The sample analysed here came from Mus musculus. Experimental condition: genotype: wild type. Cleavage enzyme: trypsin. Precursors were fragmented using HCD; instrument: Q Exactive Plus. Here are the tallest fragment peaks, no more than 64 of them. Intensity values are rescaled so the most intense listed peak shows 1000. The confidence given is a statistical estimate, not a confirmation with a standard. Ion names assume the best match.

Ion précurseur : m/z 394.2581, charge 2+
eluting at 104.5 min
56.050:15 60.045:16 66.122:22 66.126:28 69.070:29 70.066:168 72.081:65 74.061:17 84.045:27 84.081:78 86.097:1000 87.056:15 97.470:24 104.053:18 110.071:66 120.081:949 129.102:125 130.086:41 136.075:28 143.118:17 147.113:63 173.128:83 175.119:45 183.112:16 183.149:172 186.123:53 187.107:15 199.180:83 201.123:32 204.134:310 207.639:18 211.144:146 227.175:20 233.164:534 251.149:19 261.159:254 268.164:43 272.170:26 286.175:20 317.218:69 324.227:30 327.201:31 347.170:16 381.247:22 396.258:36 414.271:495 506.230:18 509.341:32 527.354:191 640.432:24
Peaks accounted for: 147.11 [y1], 317.22 [y3], 414.27 [y4], 207.64 [y4(2+)], 527.35 [y5], 640.43 [y6], 261.16 [b2], 129.10 [y1-18], 130.09 [y1-17], 396.26 [y4-18], 233.16 [a2], 183.15 [internal IP-28], 199.18 [internal II-28], 211.14 [internal IP], 227.18 [internal II], 268.16 [internal IPG], 324.23 [internal IIP], 381.25 [internal IIPG], 70.07 [imm. P], 84.08 [imm. K-17], 86.10 [imm. L/I], 120.08 [imm. F]
Assignment: FIIPGIK
Confidence in the match: 0.65
Alternatives: FLIIPGK (0.15); FIIPIGK (0.15)